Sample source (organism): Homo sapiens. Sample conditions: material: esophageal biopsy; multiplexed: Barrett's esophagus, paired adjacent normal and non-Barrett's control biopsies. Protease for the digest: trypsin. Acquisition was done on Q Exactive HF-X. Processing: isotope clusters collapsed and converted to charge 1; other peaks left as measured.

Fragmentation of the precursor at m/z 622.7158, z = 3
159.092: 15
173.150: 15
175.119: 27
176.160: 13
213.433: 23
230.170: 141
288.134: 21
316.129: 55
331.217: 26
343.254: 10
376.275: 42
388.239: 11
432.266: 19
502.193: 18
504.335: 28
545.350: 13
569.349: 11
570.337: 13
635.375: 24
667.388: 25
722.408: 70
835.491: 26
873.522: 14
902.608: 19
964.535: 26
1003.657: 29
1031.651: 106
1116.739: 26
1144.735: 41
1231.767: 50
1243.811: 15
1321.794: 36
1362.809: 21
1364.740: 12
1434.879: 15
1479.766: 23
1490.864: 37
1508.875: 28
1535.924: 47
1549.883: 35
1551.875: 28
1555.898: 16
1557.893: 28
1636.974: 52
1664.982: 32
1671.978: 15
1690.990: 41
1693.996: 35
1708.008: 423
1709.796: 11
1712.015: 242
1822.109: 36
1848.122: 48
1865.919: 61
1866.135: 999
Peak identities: 230.170 whole tag | 331.217 b(1) | 376.275 y(1) | 432.266 b(2) | 504.335 y(2) | 545.350 b(3) | 635.375 y(3) | 722.408 y(4) | 835.491 y(5) | 902.608 b(4) | 964.535 y(6) | 1003.657 a(5) | 1031.651 b(5) | 1116.739 a(6) | 1144.735 b(6) | 1231.767 b(7) | 1321.794 y(7) | 1362.809 b(8) | 1434.879 y(8) | 1490.864 b(9) | 1535.924 y(9) | 1866.135 precursor
Proposed peptide: [TMT6plex]-TTIK[TMT6plex]EISMQK[TMT6plex]
Certainty: 99%
Calculated monoisotopic mass: 1865.1265 Da
Precursor error: -0.5 ppm
Intensity explained: 56%
Bonds covered: 9 of 9
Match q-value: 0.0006
Organism: Homo sapiens
Observed mass: 1865.126 Da
Residues the ladder does not order: none